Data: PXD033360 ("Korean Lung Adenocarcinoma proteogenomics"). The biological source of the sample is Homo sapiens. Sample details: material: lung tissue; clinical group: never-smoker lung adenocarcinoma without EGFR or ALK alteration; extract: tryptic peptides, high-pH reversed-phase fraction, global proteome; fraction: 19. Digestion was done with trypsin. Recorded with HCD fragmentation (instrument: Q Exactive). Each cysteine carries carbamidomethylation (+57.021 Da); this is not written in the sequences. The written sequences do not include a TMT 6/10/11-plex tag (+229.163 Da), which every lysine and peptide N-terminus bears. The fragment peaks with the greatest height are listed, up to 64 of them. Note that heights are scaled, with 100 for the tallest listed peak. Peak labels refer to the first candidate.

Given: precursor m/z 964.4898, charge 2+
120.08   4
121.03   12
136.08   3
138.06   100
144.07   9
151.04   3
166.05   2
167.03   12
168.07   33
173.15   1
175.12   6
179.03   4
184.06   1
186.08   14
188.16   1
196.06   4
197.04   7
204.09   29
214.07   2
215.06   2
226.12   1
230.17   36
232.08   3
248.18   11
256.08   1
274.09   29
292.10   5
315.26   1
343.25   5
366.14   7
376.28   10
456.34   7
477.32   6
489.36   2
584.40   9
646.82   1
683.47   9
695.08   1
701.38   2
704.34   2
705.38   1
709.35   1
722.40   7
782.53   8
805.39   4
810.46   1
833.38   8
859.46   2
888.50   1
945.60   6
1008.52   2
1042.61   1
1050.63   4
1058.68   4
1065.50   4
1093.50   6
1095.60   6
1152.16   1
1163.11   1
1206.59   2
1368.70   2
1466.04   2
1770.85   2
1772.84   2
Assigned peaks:
whole tag	230.17
b7	833.38
y6	722.40
y1	175.12
b9	1093.50
y9	1095.60
a7	805.39
immonium F	120.08
a9	1065.50
immonium Y	136.08
y12	1368.70
b10	1206.59
b6	704.34
y6-NH3	705.38
Candidates, best first: {"GGSESGEPYIPGVFFR": "90%"}
Molecular formula: C86[13C]4H131N20[15N]O26
Error: -1.5 ppm
Matched intensity: 19%
Bonds covered: 6 of 15
Species: Homo sapiens
Neutral mass: 1926.965 Da